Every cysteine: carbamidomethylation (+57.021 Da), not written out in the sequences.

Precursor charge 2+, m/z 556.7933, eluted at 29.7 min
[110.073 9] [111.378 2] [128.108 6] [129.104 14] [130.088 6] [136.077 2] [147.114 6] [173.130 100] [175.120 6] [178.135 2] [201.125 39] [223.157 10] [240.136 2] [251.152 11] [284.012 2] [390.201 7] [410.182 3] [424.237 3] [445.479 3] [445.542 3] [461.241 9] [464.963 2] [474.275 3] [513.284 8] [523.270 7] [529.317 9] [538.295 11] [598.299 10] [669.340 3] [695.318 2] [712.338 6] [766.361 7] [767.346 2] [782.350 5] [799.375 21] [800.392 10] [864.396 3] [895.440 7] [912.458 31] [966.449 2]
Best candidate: TVLSNHANEK
Estimated confidence: 99%
Calculated monoisotopic mass: 1111.5622 Da
Precursor mass error: +8.9 ppm
Explained intensity: 70%
Bonds covered: 7 of 9
Protein: Rho guanine nucleotide exchange factor 26 (ARHGEF26, Q96DR7)
Position in protein: 748-757
Protein's organism: Homo sapiens
Residues whose order the peaks leave open: T1-V2, N8-E9
Annotated peaks:
y1	147.114
y3	390.201
y4	461.241
y5	598.299
y6	712.338
y7	799.375
y8	912.458
b2	201.125
y1-H2O	129.104
y1-NH3	130.088
y6-NH3	695.318
y7-NH3	782.350
y8-NH3	895.440
a2	173.130
internal SNHA	410.182
H immonium	110.073

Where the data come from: Source species: Homo sapiens. Spectra were acquired by HCD fragmentation.